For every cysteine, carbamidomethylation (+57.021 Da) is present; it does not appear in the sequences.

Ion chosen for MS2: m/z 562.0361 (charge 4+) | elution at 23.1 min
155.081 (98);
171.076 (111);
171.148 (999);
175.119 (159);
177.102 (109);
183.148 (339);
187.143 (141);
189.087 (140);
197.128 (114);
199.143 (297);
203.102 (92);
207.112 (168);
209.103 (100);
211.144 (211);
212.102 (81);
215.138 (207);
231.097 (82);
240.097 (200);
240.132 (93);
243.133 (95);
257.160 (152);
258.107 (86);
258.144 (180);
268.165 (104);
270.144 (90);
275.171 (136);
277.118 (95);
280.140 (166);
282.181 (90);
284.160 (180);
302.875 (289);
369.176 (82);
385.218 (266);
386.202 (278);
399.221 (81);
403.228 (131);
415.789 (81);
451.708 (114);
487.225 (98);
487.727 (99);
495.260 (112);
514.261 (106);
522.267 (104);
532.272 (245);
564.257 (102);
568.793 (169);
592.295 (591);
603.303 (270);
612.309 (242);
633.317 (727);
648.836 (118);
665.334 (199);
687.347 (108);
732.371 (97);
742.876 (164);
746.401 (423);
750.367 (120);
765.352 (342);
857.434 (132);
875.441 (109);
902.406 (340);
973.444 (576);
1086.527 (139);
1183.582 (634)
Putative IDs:
* AAHKQEPGLGFSFELTEQQK 99%
Modifications: none
Calculated mass: 2244.1175 Da
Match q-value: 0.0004
From protein: Medium-chain specific acyl-CoA dehydrogenase, mitochondrial (Acadm, P45952)
Residues: 27-46
Residues whose order the peaks leave open: A1-H3, K4-E6, P7-G10, Q19-K20
Fragment matches: 257.160 y2-H2O, 258.144 y2-NH3, 268.165 internal PGL, 275.171 y2, 280.140 b3, 385.218 y3-H2O, 386.202 y3-NH3, 403.228 y3, 495.260 b10^2+, 514.261 y4-H2O, 532.272 y4, 568.793 b11^2+, 603.303 b12-H2O^2+, 612.309 b12^2+, 633.317 y5, 665.334 b6, 746.401 y6, 750.367 b14^2+, 857.434 b16^2+, 875.441 y7

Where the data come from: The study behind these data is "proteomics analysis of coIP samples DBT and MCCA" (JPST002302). Organism: Mus musculus. Sample conditions: treatment: anti-DBT antibody pull-down. The peptides result from digestion with trypsin. Tandem mass spectra were obtained on Q Exactive by means of HCD fragmentation.